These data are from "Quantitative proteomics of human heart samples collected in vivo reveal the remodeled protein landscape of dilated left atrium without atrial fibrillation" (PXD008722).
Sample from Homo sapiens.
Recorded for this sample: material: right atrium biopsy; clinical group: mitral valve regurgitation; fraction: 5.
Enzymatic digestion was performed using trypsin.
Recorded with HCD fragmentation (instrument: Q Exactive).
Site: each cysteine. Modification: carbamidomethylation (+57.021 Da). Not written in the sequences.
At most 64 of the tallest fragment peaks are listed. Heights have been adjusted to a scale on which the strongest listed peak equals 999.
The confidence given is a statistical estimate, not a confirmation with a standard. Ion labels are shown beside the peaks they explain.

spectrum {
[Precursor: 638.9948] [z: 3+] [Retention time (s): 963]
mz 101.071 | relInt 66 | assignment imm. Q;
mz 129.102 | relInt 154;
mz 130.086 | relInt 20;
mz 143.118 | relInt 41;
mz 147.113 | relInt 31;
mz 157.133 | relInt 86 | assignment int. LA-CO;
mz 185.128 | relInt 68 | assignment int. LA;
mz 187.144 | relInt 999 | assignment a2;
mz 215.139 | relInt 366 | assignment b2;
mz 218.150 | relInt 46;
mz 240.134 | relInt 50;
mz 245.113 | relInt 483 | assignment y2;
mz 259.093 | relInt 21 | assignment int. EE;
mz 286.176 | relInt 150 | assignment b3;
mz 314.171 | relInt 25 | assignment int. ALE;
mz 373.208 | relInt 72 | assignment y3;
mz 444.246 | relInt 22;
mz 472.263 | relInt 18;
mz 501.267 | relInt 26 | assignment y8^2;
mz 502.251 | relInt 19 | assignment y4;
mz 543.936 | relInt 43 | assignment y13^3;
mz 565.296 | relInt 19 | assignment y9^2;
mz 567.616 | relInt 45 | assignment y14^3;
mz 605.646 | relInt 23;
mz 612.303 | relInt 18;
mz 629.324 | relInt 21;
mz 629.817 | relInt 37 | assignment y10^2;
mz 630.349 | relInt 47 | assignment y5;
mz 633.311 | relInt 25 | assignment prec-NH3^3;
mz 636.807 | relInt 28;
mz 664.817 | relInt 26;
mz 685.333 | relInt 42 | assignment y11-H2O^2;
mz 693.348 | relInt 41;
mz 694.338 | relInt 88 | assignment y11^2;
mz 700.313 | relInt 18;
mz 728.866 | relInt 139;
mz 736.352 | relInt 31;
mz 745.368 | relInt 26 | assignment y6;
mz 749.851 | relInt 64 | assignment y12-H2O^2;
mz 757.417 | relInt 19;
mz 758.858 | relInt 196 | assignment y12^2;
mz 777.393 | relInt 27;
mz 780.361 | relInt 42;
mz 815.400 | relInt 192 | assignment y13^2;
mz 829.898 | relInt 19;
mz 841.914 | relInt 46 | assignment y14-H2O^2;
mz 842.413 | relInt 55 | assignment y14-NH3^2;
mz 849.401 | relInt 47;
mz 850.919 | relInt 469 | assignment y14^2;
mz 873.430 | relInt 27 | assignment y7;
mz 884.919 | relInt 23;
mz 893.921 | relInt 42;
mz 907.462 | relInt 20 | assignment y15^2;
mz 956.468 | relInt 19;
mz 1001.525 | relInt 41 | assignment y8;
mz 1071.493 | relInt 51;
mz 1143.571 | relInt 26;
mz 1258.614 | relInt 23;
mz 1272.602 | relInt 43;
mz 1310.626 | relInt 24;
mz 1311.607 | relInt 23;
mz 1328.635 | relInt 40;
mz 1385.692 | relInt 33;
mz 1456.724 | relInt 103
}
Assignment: TLALEEEQKQDKEKPE
P(correct): 0.99
Precursor mass error: +2.3 ppm
Share of listed intensity explained: 74%
Species: Homo sapiens
Measured neutral mass: 1913.963 Da